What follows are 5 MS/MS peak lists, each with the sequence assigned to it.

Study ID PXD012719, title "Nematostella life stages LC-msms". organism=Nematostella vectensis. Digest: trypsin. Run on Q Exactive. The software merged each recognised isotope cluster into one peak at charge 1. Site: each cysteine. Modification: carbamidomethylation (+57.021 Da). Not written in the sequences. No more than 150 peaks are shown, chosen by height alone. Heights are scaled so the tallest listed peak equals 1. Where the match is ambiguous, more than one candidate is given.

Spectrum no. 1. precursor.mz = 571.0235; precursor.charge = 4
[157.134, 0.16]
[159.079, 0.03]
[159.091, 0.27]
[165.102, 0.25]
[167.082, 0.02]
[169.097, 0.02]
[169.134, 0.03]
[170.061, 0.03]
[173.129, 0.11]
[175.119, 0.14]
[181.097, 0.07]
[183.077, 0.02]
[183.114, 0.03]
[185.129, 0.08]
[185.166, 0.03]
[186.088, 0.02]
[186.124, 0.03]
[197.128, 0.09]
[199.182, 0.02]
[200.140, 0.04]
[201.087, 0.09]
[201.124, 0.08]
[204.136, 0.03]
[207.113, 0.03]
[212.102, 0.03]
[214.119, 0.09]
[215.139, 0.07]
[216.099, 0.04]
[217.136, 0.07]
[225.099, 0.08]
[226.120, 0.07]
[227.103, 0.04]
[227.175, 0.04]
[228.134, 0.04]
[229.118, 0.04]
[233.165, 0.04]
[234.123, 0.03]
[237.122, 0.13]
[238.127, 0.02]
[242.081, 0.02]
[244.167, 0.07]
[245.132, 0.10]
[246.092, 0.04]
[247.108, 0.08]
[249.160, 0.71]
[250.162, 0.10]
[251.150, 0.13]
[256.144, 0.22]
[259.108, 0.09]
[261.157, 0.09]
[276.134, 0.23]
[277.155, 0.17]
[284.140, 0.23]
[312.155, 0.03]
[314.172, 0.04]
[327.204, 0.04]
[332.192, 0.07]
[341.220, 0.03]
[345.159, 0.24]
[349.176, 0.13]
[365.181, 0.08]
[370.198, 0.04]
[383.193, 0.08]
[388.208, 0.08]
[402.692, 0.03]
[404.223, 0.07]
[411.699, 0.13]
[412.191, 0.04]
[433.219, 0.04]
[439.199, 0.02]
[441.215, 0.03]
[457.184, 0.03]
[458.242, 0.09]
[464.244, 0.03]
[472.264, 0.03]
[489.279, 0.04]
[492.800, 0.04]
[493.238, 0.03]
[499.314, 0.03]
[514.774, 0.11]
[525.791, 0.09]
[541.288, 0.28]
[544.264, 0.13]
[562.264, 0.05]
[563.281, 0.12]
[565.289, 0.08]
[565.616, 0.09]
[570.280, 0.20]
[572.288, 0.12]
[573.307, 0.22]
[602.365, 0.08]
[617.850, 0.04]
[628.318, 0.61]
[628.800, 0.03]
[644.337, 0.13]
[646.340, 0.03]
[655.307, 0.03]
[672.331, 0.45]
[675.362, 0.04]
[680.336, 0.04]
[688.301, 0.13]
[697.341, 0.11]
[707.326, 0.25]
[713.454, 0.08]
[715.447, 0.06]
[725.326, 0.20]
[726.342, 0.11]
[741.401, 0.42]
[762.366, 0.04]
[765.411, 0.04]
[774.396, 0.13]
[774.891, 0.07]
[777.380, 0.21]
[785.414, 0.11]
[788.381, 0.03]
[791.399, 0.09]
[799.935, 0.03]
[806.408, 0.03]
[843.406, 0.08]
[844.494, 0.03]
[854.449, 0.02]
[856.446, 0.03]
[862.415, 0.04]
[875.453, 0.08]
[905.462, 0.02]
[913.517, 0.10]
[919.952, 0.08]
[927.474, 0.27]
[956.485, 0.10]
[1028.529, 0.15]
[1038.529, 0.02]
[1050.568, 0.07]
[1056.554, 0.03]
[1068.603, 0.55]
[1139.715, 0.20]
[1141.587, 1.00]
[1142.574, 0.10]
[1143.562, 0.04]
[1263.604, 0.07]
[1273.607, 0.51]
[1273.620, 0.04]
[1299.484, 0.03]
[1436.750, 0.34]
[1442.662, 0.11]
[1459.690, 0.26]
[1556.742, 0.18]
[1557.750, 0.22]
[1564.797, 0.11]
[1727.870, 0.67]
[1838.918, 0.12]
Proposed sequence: LHHSSYPWMNTWLSHQTR
Match confidence: very strong
Alternative assignments: -
Annotated peaks: 175.119 [y1], 404.223 [y3], 541.288 [y4], 181.097 [y4^3], 628.318 [y5], 741.401 [y6], 927.474 [y7], 464.244 [y7^2], 1028.529 [y8], 514.774 [y8^2], 1142.574 [y9], 1273.607 [y10], 1459.690 [y11], 1556.742 [y12], 251.150 [b2], 388.208 [b3], 562.264 [b5], 725.326 [b6], 411.699 [b7^2], 563.281 [y9-NH3^2], 628.800 [y10-NH3^2], 1442.662 [y11-NH3], 370.198 [b3-H2O], 229.118 [b4-H2O^2], 544.264 [b5-H2O], 707.326 [b6-H2O], 402.692 [b7-H2O^2], 697.341 [a6], 159.091 [imm(W)], 1557.750 [y12 isotope]

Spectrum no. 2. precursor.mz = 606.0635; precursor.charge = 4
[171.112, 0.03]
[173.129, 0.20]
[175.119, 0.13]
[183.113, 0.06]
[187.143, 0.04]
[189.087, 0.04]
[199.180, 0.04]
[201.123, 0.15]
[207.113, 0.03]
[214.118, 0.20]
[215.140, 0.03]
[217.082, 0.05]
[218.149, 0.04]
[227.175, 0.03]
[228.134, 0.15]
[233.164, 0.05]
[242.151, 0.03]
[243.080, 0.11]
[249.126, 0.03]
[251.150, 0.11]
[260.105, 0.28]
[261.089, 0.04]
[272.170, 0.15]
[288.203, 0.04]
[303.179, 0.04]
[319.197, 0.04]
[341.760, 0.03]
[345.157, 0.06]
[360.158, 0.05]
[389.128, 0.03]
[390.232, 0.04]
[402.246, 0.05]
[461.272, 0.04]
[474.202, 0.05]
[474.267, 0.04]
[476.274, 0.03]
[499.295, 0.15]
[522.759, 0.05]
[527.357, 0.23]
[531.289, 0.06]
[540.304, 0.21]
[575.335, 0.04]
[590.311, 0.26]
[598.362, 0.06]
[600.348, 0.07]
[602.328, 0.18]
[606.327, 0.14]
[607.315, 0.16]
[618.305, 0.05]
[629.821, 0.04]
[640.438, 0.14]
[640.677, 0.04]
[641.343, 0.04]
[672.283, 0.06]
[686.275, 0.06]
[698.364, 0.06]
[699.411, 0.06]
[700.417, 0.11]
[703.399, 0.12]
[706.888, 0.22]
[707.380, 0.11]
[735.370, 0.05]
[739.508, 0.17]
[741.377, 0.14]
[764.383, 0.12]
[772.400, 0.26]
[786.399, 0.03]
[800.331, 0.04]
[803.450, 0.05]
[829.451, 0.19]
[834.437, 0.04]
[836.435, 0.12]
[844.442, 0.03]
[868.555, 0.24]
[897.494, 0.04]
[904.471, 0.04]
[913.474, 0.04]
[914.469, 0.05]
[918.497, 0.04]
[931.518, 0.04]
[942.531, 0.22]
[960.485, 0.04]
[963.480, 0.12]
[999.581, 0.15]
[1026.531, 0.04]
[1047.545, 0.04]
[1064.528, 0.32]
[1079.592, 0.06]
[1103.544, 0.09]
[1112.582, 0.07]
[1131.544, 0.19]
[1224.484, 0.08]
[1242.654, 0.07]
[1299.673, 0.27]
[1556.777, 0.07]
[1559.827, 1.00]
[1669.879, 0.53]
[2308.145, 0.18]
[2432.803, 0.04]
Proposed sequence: LSEGDLHLIEHLTEMLEAATAK
Match confidence: very strong
Alternative assignments: -
Annotated peaks: 218.149 [y2], 319.197 [y3], 390.232 [y4], 461.272 [y5], 590.311 [y6], 703.399 [y7], 834.437 [y8], 963.480 [y9], 1064.528 [y10], 1669.879 [y15], 640.677 [y17^3], 2308.145 [y21], 201.123 [b2], 735.370 [b20^3], 183.113 [b2-H2O], 173.129 [a2], 389.128 [int. SEGD]

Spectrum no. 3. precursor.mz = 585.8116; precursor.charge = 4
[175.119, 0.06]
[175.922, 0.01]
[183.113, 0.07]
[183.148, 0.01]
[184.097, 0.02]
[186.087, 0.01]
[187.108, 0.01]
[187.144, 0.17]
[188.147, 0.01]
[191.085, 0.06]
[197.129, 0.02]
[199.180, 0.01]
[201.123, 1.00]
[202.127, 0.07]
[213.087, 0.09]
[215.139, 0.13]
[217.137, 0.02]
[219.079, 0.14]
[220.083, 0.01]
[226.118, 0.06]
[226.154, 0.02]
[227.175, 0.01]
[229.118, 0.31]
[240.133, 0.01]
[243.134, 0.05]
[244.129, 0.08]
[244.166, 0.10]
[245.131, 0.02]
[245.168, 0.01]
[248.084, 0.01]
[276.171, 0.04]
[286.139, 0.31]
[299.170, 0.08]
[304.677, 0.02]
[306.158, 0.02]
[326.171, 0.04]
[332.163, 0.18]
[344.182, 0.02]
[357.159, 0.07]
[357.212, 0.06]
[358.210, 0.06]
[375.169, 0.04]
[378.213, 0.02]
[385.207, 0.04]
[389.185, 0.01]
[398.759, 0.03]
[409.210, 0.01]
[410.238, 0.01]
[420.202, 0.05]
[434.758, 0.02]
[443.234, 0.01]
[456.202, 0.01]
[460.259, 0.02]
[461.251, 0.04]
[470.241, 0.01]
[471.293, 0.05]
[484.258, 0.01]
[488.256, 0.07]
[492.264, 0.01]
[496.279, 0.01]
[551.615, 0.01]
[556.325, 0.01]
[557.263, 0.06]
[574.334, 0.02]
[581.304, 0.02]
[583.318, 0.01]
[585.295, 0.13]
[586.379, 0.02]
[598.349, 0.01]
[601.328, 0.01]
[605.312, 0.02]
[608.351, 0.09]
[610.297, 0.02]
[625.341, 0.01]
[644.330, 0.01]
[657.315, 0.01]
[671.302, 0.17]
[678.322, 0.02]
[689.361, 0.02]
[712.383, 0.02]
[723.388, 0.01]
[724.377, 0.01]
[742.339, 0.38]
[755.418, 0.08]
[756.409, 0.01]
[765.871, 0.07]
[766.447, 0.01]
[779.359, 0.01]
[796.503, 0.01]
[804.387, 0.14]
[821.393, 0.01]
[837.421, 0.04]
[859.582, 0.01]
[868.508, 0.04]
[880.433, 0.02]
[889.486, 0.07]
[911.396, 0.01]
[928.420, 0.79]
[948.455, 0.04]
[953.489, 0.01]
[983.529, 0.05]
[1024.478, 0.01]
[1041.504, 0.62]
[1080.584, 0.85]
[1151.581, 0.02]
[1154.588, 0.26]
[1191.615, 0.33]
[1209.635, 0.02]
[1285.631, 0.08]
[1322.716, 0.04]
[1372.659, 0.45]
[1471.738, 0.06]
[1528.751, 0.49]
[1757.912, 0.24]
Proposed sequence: FKNALDDLTLEPDIFHLNPK
Match confidence: very strong
Alternative assignments: -
Annotated peaks: 244.166 [y2], 358.210 [y3], 471.293 [y4], 608.351 [y5], 304.677 [y5^2], 755.418 [y6], 378.213 [y6^2], 868.508 [y7], 434.758 [y7^2], 983.529 [y8], 492.264 [y8^2], 1080.584 [y9], 1209.635 [y10], 605.312 [y10^2], 1322.716 [y11], 712.383 [y12^2], 276.171 [b2], 461.251 [b4], 574.334 [b5], 689.361 [b6], 804.387 [b7], 226.154 [y2-H2O], 1191.615 [y10-H2O], 443.234 [b4-H2O], 556.325 [b5-H2O], 581.304 [parent-H2O^4], 299.170 [int. NAL], 326.171 [int. PDI], 344.182 [int. TLE], 610.297 [int. PDIFH], 245.168 [y2 isotope]

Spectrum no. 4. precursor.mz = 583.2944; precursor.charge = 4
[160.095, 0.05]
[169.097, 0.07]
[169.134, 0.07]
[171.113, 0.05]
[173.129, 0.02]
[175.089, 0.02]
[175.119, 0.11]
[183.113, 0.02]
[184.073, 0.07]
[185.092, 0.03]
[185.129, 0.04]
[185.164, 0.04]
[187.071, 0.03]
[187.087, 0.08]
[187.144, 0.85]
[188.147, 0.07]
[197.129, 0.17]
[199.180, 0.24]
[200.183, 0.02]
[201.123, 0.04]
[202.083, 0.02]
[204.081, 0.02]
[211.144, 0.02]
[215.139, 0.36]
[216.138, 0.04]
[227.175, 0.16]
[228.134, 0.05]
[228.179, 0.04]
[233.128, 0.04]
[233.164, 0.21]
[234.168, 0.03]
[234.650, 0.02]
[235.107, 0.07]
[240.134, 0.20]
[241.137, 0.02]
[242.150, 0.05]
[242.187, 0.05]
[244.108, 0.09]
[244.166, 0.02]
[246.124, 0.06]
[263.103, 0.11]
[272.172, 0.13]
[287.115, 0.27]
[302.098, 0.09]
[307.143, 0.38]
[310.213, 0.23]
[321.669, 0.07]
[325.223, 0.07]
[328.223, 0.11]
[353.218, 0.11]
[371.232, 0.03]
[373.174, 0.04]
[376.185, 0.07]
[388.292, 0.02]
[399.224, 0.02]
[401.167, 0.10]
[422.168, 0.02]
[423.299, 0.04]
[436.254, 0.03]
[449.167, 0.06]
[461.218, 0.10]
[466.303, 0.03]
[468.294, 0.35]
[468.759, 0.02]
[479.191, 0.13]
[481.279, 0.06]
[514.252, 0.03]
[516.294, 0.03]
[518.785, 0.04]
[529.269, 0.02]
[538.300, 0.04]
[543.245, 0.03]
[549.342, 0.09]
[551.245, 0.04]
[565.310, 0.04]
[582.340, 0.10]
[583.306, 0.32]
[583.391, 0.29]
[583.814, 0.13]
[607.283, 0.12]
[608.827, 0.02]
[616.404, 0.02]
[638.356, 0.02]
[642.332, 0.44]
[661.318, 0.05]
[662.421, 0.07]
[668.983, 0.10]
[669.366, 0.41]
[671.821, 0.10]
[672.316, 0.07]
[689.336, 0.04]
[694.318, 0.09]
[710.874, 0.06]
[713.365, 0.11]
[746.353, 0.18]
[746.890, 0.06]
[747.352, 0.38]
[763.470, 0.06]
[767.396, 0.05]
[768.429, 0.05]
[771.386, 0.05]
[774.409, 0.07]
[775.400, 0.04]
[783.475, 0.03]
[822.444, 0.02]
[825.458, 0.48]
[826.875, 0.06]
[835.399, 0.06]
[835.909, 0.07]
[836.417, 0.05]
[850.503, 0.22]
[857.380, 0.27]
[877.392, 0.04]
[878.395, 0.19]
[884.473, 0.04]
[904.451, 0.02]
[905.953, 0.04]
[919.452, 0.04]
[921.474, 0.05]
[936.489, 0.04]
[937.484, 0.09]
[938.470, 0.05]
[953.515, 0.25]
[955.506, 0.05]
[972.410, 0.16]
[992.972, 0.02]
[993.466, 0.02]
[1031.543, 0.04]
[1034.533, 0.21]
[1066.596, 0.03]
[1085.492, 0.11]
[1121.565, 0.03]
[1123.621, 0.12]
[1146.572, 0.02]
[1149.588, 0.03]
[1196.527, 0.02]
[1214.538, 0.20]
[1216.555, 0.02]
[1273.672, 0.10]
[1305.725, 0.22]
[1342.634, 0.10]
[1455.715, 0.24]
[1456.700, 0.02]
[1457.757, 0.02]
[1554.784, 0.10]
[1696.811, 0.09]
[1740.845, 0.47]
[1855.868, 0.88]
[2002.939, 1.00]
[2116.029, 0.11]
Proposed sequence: ITLFDADVLKEIDYSKGDCK
Match confidence: very strong
Alternative assignments: -
Annotated peaks: 307.143 [y2], 422.168 [y3], 479.191 [y4], 607.283 [y5], 694.318 [y6], 857.380 [y7], 972.410 [y8], 1085.492 [y9], 543.245 [y9^2], 1214.538 [y10], 1342.634 [y11], 671.821 [y11^2], 1455.715 [y12], 1554.784 [y13], 835.399 [y14^2], 1740.845 [y15], 1855.868 [y16], 2002.939 [y17], 2116.029 [y18], 215.139 [b2], 328.223 [b3], 1196.527 [y10-H2O], 992.972 [y17-H2O^2], 197.129 [b2-H2O], 310.213 [b3-H2O], 187.144 [a2], 187.071 [int. DA], 235.107 [int. FD-CO], 242.187 [int. LK], 263.103 [int. FD], 302.098 [int. DAD], 376.185 [int. LFD], 399.224 [int. ADVL], 401.167 [int. DADV], 449.167 [int. FDAD], 188.147 [a2 isotope], 672.316 [y11^2 isotope], 993.466 [y17-H2O^2 isotope]

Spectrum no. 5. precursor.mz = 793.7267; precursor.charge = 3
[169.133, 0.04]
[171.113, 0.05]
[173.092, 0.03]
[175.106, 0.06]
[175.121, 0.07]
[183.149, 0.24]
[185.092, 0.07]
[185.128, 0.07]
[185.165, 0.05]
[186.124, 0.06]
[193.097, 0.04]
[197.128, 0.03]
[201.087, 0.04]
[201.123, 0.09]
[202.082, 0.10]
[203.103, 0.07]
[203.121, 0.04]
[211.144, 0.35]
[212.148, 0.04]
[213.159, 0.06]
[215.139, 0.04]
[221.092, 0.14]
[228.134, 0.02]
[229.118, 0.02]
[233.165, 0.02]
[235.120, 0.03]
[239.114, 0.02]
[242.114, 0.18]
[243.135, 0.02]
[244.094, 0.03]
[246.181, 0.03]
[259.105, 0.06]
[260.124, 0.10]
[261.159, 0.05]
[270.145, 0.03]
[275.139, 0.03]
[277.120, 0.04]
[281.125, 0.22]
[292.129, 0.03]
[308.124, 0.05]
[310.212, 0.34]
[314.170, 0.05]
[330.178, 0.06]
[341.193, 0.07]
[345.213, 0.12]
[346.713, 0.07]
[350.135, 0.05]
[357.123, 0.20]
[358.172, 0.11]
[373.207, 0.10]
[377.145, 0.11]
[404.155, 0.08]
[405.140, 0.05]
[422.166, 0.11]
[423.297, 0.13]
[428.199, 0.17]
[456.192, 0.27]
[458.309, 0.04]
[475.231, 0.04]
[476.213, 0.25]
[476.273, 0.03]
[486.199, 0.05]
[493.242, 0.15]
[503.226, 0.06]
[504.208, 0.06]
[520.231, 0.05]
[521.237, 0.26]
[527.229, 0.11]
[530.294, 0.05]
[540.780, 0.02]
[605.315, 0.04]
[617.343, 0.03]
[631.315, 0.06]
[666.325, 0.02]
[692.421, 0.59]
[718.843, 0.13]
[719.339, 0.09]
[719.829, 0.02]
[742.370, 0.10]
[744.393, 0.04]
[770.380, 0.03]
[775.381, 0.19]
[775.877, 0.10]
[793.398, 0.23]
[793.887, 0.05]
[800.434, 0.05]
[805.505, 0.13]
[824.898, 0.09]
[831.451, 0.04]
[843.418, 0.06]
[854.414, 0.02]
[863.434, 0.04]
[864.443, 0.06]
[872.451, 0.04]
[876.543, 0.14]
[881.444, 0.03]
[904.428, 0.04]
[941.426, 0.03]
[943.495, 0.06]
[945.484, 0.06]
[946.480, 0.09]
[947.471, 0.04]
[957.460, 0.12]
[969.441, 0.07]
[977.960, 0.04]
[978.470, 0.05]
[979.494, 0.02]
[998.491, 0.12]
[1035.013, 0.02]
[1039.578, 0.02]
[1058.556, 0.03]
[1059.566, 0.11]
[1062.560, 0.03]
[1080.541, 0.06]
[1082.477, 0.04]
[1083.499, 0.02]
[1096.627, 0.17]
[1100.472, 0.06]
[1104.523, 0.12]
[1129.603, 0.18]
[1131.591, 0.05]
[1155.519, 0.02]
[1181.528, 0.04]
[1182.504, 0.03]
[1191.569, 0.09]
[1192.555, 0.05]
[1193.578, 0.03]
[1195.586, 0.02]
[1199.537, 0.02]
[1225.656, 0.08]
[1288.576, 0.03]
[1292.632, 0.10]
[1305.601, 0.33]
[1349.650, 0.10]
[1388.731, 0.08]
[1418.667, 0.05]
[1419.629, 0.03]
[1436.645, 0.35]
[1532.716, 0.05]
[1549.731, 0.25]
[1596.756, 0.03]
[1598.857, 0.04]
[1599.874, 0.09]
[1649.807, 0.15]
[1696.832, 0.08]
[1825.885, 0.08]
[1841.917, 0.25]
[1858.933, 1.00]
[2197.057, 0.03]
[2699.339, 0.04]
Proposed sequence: YGSNVPLVLMNSFNTHEETVK
Match confidence: very strong
Alternative assignments: -
Annotated peaks: 246.181 [y2], 476.273 [y4], 605.315 [y5], 742.370 [y6], 843.418 [y7], 957.460 [y8], 1104.523 [y9], 1191.569 [y10], 1305.601 [y11], 1436.645 [y12], 1549.731 [y13], 824.898 [y14^2], 881.444 [y15^2], 1858.933 [y16], 979.494 [y17^2], 221.092 [b2], 308.124 [b3], 422.166 [b4], 521.237 [b5], 1288.576 [y11-NH3], 1419.629 [y12-NH3], 1532.716 [y13-NH3], 1841.917 [y16-NH3], 404.155 [b4-H2O], 405.140 [b4-NH3], 503.226 [b5-H2O], 504.208 [b5-NH3], 193.097 [a2], 493.242 [a5], 259.105 [int. GSN], 310.212 [int. VPL], 358.172 [int. GSNV], 423.297 [int. PLVL]